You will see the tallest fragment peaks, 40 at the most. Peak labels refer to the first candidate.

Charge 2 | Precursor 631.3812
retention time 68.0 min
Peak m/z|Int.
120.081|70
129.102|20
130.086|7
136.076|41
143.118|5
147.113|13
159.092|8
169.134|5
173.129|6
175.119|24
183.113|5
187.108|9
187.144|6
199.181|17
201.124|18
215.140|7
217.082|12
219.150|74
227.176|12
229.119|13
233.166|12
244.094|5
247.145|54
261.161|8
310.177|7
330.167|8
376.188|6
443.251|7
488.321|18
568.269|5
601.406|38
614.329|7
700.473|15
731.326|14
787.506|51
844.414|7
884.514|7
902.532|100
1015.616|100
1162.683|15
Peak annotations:
m/z 175.119: y1
m/z 488.321: y4
m/z 601.406: y5
m/z 700.473: y6
m/z 787.506: y7
m/z 902.532: y8
m/z 1015.616: y9
m/z 1162.683: y10
m/z 247.145: b2
m/z 884.514: y8-H2O
m/z 219.150: a2
m/z 173.129: int. IS-CO
m/z 183.113: int. IS-H2O
m/z 187.108: int. SV
m/z 199.181: int. LL-CO
m/z 201.124: int. IS
m/z 227.176: int. LL
m/z 229.119: int. ID
m/z 233.166: int. FI-CO
m/z 261.161: int. FI
m/z 376.188: int. FID
m/z 120.081: Imm-F
Candidate sequences:
- VFIDSVISLLR (confidence 99%)
PTMs: none
Formula: C59H100N14O16
Theoretical neutral mass: 1260.7442 Da
Share of listed intensity explained: 78%
Bonds covered: 8 of 10
Precursor neutral mass: 1260.748 Da
Order taken from the database: S8-L10

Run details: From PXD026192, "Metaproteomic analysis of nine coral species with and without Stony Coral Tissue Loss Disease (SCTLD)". Recorded for this sample: organism: Pseudodiploria strigosa; material: coral nubbin (tissue with skeleton). Protein digestion was performed with trypsin. Instrument | Orbitrap Fusion Lumos.